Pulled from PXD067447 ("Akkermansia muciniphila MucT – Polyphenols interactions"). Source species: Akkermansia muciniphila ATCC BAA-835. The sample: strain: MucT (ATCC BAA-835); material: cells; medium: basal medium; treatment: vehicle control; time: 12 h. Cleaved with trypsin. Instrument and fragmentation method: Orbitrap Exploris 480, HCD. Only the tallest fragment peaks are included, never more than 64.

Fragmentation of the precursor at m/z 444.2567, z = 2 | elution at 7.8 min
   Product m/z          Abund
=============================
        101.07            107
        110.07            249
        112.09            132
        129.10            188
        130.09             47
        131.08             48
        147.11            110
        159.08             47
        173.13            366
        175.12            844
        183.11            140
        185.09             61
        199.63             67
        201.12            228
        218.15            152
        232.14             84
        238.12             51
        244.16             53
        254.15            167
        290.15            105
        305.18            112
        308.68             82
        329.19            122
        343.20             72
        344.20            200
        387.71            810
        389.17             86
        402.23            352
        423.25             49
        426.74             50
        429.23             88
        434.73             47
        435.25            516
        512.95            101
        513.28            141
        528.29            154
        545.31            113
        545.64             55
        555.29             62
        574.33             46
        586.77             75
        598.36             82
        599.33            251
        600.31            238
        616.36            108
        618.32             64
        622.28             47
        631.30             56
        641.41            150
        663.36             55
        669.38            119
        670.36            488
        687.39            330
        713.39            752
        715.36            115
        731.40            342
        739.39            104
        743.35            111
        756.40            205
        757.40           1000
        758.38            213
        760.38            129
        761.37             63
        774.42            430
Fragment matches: 757.40 = y7-17 | 175.12 = y1 | 387.71 = y7(2+) | 713.39 = b7 | 435.25 = p-18(2+) | 670.36 = y6-17 | 774.42 = y7 | 173.13 = a2 | 687.39 = y6 | 599.33 = y5-17 | 201.12 = b2 | 344.20 = y6(2+) | 254.15 = b3-18 | 528.29 = y4-17 | 183.11 = b2-18 | 112.09 = immonium R-17 | 669.38 = y6-18 | 290.15 = y2 | 308.68 = y5(2+) | 343.20 = b4 | 244.16 = a3 | 131.08 = internal-SA-28 | 159.08 = internal-SA
Top hit: ISAAVRDR (confident, 99%)
PTMs: none; Calculated mass: 886.4985 Da; Precursor mass error: +0.4 ppm; Matched intensity: 61%; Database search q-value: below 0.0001; From protein: Large ribosomal subunit protein bL20 (rplT, B2ULJ1); Protein positions: 65-72; Organism: Akkermansia muciniphila; Observed mass: 886.499 Da
Probably co-isolated: ARTPEGMKDGEAQPSAK, 4+, precursor 443.97. Ions: 147.11 = y1 | 218.15 = y2 | 305.18 = y3 | 329.19 = b3 | 402.23 = y4 | 555.29 = b5 | 743.35 = b7